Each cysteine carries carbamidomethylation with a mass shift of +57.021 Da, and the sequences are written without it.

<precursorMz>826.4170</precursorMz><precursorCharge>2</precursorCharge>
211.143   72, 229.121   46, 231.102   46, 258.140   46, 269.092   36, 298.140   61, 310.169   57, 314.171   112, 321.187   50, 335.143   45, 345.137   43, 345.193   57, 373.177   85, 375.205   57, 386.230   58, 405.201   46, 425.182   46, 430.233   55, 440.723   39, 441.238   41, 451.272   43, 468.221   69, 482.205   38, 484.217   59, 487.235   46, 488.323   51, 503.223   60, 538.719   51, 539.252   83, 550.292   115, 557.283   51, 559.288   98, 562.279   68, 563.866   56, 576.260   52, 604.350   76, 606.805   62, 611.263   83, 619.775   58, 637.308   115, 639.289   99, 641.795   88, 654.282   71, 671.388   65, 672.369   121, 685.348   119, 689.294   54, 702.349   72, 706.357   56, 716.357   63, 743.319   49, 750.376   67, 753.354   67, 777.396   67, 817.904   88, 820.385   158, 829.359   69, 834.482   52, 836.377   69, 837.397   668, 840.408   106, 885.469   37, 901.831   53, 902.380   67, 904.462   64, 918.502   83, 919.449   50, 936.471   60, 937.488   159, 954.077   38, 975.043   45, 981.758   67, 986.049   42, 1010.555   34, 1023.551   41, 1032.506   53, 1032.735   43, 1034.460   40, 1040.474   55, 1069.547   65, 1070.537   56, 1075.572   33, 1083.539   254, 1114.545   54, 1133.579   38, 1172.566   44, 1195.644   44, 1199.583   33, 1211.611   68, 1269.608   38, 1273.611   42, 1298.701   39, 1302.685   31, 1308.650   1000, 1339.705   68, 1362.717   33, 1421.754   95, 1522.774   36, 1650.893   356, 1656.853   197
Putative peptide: TELPQFVSYFQHR, very strong, 99%
Formula: C77H110N20O21 | Precursor mass error: +2.4 ppm | Bond coverage: 7 of 12 | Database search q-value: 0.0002 | Source protein: Tubulin--tyrosine ligase-like protein 12 (Ttll12, Q3UDE2) | Residues: 390-402 | Measured neutral mass: 1650.819 Da
What each peak is: y5 at 750.376 | y6 at 837.397 | y7 at 936.471 | y8 at 1083.539 | y9 at 1211.611 | y10 at 1308.650 | y11 at 1421.754 | b4 at 441.238 | b6 at 716.357 | y6-NH3 at 820.385 | y7-NH3 at 919.449 | precursor-NH3(2+) at 817.904 | int. QFV at 375.205 | int. PQFVS at 559.288 | int. YFQH at 576.260

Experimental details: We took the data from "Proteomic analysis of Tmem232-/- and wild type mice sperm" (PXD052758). Biological source: Mus musculus. Conditions of this sample: material: sperm from caudal epididymis; time: 8 weeks old; multiplexed genotypes: Tmem232 knockout and wild type. Protease: trypsin. The data come from timsTOF Pro. Fragments with a clear isotope pattern were recalculated as singly charged ions.